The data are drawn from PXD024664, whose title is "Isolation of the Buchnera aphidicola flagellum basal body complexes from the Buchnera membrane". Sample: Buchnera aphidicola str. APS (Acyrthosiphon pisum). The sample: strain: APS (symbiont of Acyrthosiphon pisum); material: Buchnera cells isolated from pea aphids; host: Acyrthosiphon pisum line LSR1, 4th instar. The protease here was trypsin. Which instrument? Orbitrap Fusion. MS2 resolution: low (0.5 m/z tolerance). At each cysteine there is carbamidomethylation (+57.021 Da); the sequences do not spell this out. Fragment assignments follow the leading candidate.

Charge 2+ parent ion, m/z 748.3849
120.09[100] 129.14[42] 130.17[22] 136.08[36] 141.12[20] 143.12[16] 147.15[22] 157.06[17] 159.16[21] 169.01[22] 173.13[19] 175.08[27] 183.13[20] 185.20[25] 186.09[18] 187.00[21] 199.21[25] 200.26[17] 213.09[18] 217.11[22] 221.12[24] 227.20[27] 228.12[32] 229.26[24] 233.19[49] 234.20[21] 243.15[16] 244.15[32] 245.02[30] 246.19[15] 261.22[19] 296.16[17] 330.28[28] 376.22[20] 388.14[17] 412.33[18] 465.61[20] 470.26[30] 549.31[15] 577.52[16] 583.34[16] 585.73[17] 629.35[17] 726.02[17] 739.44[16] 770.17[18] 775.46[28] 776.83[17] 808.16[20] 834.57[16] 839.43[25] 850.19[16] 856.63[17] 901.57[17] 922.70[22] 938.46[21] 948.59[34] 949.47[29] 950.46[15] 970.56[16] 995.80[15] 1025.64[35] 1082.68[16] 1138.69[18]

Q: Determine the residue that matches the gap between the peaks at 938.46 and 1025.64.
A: The separation is 87.18, consistent with serine (S) at residue mass 87.03.

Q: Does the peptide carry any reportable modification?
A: No.

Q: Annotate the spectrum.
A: 147.15 is y1 | 839.43 is y7 | 938.46 is y8 | 1025.64 is y9 | 1138.69 is y10 | 129.14 is y1-H2O | 227.20 is b2-H2O | 217.11 is a2 | 330.28 is a3 | 739.44 is p-H2O^2 | 136.08 is imm(Y)

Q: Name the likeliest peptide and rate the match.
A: EDILSVSTNINYK - 95%

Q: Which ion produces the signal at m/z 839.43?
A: mz=839.43; ion=y7; description=the last 7 residues (STNINYK), charge 1+

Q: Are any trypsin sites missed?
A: None present.